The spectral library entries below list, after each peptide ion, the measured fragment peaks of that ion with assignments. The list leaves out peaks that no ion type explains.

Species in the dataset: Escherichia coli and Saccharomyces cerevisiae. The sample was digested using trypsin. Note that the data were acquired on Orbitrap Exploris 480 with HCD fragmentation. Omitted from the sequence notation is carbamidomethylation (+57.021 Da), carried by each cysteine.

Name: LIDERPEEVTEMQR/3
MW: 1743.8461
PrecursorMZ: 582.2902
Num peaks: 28
175.118 7 y1
199.180 51 a2
227.176 6 b2
245.078 1 int DE
260.106 1 int MQ
286.152 3 y2-NH3
303.181 1 y2
401.178 5 int DER
434.217 7 y3
559.762 2 y9++
563.257 5 y4
629.296 1 y10-NH3++
637.811 7 y10++
664.310 12 y5
693.329 6 y11-H2O++
702.333 55 y11++
750.834 5 y12-H2O++
751.341 5 y12-NH3++
759.847 100 y12++
763.384 4 y6
807.388 2 y13-H2O++
807.878 2 y13-NH3++
808.384 2 y13-NH3++ isotope
816.389 26 y13++
892.429 3 y7
954.486 1 a8
982.486 7 b8
1118.519 11 y9
Estimated confidence: 99%

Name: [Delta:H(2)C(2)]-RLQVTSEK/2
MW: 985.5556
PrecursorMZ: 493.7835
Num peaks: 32
129.102 87 y1-H2O
130.086 75 y1-NH3
147.113 100 y1
171.077 6 int TS-H2O
183.124 11 b1
189.087 5 int TS
199.070 4 int SE-H2O
217.081 6 int SE
258.144 31 y2-H2O
276.155 15 y2
296.207 5 b2
303.689 10 b5-H2O++
312.695 7 b5++
347.207 12 b6-H2O++
363.187 23 y3
407.240 8 b3-NH3
424.266 23 b3
484.779 27 precursor-H2O++
485.277 29 precursor-H2O++ isotope
523.335 29 b4
563.302 8 y5
596.389 10 a5
606.372 12 b5-H2O
624.383 26 b5
674.338 4 y6-NH3
683.420 22 a6
691.362 5 y6
693.401 21 b6-H2O
711.415 47 b6
804.444 11 y7
812.462 63 a7
840.457 86 b7
Estimated confidence: 90%

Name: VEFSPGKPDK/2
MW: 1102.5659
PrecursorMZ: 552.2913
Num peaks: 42
120.081 32 immonium F
129.102 26 y1-H2O
130.086 8 y1-NH3
147.113 14 y1
157.097 3 int SP-CO
185.092 3 int SP
186.123 10 int GK
201.123 100 a2
207.113 12 int FS-CO
213.088 3 int PD
229.118 97 b2
235.108 13 int FS
242.114 2 int SPG
249.124 6 int EF-CO
259.107 3 int EF-H2O
262.141 4 y2
277.118 4 int EF
283.176 60 int PGK
312.178 4 y6-H2O++
321.184 28 y6++
341.180 5 y3-H2O
355.697 2 y7-H2O++
359.193 41 y3
364.700 8 y7++
370.209 11 int SPGK
376.188 9 b3
429.230 3 y8-H2O++
438.234 7 y8++
487.293 5 y4
493.751 11 y9-H2O++
495.257 10 int PGKPD
502.753 5 y9++
544.308 10 y5
623.353 6 y6-H2O
641.362 93 y6
710.383 3 y7-H2O
728.393 40 y7
857.452 6 y8-H2O
858.431 3 y8-NH3
875.462 59 y8
986.490 4 y9-H2O
1004.502 16 y9
Estimated confidence: 99%